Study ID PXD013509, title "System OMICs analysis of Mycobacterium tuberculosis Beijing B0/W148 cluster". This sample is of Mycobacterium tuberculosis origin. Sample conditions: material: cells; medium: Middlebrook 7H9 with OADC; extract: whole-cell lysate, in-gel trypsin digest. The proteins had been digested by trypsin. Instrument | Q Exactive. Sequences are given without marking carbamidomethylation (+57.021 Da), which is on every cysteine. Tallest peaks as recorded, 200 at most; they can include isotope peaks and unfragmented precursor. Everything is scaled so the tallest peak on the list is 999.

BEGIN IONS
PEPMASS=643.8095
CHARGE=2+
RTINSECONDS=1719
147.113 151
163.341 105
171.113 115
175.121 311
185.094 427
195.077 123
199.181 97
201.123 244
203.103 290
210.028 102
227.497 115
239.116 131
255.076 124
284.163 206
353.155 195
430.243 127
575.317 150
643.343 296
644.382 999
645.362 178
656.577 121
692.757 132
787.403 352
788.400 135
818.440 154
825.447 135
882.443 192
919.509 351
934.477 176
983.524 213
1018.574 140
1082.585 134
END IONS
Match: NTHFPDAETVR
Confidence in the match: fairly confident
PTMs: none
Formula: C55H83N17O19
Precursor mass error: -0.5 ppm
Backbone bonds with an ion: 4 of 10
Protein's organism: Mycobacterium tuberculosis
Residues the ladder does not order: N1-H3, P5-D6, A7-V10
Fragment matches: y(1) 175.121; y(5) 575.317; y(7) 787.403; y(8) 934.477; b(3) 353.155; y(7) M+1 788.400